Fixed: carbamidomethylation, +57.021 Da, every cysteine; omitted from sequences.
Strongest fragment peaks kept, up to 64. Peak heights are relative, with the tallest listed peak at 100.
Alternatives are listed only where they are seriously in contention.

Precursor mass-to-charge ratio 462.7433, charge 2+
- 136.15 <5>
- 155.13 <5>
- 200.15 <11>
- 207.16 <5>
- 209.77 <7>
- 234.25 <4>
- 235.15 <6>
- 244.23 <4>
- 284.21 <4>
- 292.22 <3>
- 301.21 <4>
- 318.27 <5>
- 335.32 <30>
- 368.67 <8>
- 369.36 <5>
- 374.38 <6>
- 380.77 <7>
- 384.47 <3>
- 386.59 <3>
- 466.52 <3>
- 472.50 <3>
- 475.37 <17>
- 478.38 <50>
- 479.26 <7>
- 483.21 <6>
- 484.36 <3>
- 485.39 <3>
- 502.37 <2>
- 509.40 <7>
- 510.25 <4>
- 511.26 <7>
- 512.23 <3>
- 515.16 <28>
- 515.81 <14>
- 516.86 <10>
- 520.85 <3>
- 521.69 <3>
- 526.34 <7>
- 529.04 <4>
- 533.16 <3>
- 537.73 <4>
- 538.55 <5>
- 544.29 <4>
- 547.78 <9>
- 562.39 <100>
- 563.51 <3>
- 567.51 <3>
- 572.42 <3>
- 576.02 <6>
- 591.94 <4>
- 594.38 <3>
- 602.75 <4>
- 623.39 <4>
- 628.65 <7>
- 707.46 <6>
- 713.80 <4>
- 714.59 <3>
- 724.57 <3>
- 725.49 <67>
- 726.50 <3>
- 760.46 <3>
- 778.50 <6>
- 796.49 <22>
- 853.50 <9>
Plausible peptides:
1. AGAYSTGGIK, 99%
Calculated mass: 923.4712 Da | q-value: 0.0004 | Source protein: Uncharacterized protein (B9G79_00800, A0A1Z3N400) | Location: 98-107 | Observed mass: 923.472 Da
Ions assigned:
- 136.15 <5> <imm(Y)>
- 155.13 <5> <none>
- 200.15 <11> <b3>
- 207.16 <5> <none>
- 209.77 <7> <none>
- 234.25 <4> <none>
- 235.15 <6> <none>
- 244.23 <4> <none>
- 284.21 <4> <none>
- 292.22 <3> <none>
- 301.21 <4> <none>
- 318.27 <5> <none>
- 335.32 <30> <a4>
- 368.67 <8> <none>
- 369.36 <5> <none>
- 374.38 <6> <y4>
- 380.77 <7> <none>
- 384.47 <3> <none>
- 386.59 <3> <none>
- 466.52 <3> <none>
- 472.50 <3> <none>
- 475.37 <17> <y5>
- 478.38 <50> <none>
- 479.26 <7> <none>
- 483.21 <6> <none>
- 484.36 <3> <none>
- 485.39 <3> <none>
- 502.37 <2> <none>
- 509.40 <7> <none>
- 510.25 <4> <none>
- 511.26 <7> <none>
- 512.23 <3> <none>
- 515.16 <28> <none>
- 515.81 <14> <none>
- 516.86 <10> <none>
- 520.85 <3> <none>
- 521.69 <3> <none>
- 526.34 <7> <none>
- 529.04 <4> <none>
- 533.16 <3> <none>
- 537.73 <4> <none>
- 538.55 <5> <none>
- 544.29 <4> <none>
- 547.78 <9> <none>
- 562.39 <100> <y6>
- 563.51 <3> <y6 isotope>
- 567.51 <3> <none>
- 572.42 <3> <none>
- 576.02 <6> <none>
- 591.94 <4> <none>
- 594.38 <3> <none>
- 602.75 <4> <none>
- 623.39 <4> <none>
- 628.65 <7> <none>
- 707.46 <6> <y7-H2O>
- 713.80 <4> <none>
- 714.59 <3> <none>
- 724.57 <3> <none>
- 725.49 <67> <y7>
- 726.50 <3> <y7 isotope>
- 760.46 <3> <b9-H2O>
- 778.50 <6> <none>
- 796.49 <22> <y8>
- 853.50 <9> <y9>

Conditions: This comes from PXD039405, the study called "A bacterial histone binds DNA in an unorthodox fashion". Conditions of this sample: organism: Bdellovibrio bacteriovorus; material: cells; extract: sucrose gradient top fraction (soluble cytosolic proteins); method: LTQ Orbitrap Velos, CID, 120 min stepped gradient. Protease: trypsin. Ions fragmented via CID. Low-resolution MS/MS; allow 0.5 m/z on fragment masses.